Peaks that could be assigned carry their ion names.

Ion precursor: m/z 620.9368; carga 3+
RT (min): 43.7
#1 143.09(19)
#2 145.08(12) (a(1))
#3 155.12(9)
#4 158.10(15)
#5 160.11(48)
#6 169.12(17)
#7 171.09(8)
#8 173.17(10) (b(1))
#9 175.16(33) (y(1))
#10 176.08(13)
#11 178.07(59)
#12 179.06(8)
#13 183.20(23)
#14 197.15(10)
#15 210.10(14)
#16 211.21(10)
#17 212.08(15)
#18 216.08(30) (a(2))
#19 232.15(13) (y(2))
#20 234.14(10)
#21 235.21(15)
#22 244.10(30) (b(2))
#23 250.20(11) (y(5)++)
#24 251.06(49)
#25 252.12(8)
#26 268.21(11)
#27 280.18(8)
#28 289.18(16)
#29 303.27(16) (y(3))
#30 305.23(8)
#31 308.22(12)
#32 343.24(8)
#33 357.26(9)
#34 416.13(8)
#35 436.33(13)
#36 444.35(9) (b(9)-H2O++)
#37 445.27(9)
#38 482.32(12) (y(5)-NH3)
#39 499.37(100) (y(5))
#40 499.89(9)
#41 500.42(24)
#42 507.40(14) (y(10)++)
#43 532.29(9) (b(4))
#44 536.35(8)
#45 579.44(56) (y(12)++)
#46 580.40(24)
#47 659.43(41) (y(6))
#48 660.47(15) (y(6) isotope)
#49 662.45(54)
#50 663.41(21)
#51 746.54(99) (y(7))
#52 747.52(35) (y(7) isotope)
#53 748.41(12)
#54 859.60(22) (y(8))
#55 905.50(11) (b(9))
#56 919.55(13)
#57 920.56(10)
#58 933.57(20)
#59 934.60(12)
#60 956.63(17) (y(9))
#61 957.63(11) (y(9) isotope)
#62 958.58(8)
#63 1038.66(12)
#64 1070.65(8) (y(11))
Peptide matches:
- [Carbamidomethyl]-DAC[Carbamidomethyl]QGDSGGPLSC[Carbamidomethyl]PVAGR (confidence 60%)
- D[Carbamidomethyl]AC[Carbamidomethyl]QGDSGGPLSC[Carbamidomethyl]PVAGR (confidence 25%)
Same sequence; the site is what is uncertain.
Observed mass: 1859.789 Da

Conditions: Proteins were cut into peptides with trypsin. Fragmentation by HCD. Fragment m/z values are accurate only to about 0.5.